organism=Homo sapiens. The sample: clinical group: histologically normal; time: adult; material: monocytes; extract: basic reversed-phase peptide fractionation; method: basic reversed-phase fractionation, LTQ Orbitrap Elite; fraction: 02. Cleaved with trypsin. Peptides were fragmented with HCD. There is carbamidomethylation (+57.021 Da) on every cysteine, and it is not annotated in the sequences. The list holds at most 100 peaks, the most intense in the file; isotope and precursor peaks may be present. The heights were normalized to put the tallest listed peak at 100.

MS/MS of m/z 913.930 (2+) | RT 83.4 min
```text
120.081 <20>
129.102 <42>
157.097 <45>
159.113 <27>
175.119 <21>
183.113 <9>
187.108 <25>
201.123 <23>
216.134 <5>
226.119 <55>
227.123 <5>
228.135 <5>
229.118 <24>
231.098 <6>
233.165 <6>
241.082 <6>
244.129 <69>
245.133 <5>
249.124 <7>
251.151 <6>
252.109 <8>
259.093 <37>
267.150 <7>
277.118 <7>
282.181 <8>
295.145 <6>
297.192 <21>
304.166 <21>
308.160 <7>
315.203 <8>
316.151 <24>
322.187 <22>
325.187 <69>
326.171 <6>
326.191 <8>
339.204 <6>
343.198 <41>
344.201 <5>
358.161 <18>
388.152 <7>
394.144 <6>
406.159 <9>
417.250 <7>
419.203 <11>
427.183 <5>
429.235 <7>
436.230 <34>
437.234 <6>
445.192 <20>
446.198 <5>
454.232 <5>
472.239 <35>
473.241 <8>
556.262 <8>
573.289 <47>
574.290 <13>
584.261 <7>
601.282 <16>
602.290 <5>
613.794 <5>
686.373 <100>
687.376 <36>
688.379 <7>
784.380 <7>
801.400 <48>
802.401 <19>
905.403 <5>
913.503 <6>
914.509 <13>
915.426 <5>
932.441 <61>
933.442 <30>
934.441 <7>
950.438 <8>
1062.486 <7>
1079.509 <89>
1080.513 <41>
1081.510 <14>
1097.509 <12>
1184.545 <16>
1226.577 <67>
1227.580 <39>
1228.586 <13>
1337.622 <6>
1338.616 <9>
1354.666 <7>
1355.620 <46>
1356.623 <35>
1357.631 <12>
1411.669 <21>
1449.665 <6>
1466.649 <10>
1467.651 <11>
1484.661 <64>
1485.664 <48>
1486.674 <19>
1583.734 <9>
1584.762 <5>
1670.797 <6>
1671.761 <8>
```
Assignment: [Carbamyl]-LSVEEFFMDLHNFR 0.99
Modified residues: carbamylation on the N-terminus
Formula: C83H119N21O24S
Source protein: Protein diaphanous homolog 1 (DIAPH1, O60610)
Protein positions: 1129-1142
Protein's organism: Homo sapiens
Residues the ladder does not order: none
Fragment assignments: 120.081 imm. F, 129.102 a1+, 157.097 b1+, 159.113 internal-SV-CO, 175.119 y1+, 187.108 internal-SV, 201.123 internal-VE-CO, 216.134 a2+, 226.119 b2-H2O+, 227.123 b2-H2O+ M+1, 229.118 internal-VE, 231.098 internal-EE-CO, 241.082 internal-EE-H2O, 244.129 b2+, 245.133 b2+ M+1, 249.124 internal-EF-CO, 251.151 internal-LH, 252.109 internal-HN, 259.093 internal-EE, 267.150 internal-FF-CO, 277.118 internal-EF, 295.145 internal-FF, 315.203 a3+, 316.151 internal-SVE, 322.187 y2+, 325.187 b3-H2O+, 326.191 b3-H2O+ M+1, 343.198 b3+, 344.201 b3+ M+1, 358.161 internal-VEE, 388.152 internal-EEF-H2O, 394.144 internal-FMD, 406.159 internal-EEF, 419.203 y3-NH3+, 436.230 y3+, 437.234 y3+ M+1, 445.192 internal-SVEE, 446.198 internal-SVEE M+1, 454.232 b4-H2O+, 472.239 b4+, 473.241 b4+ M+1, 556.262 y4-NH3+, 573.289 y4+, 574.290 y4+ M+1, 601.282 b5+, 602.290 b5+ M+1, 613.794 y9++, 686.373 y5+, 687.376 y5+ M+1, 688.379 y5+ M+2, 784.380 y6-NH3+, 801.400 y6+, 802.401 y6+ M+1, 932.441 y7+, 933.442 y7+ M+1, 934.441 y7+ M+2, 1062.486 y8-NH3+, 1079.509 y8+, 1080.513 y8+ M+1, 1081.510 y8+ M+2, 1226.577 y9+, 1227.580 y9+ M+1, 1228.586 y9+ M+2, 1355.620 y10+, 1356.623 y10+ M+1, 1357.631 y10+ M+2, 1466.649 y11-H2O+, 1467.651 y11-H2O+ M+1, 1484.661 y11+, 1485.664 y11+ M+1, 1486.674 y11+ M+2, 1583.734 y12+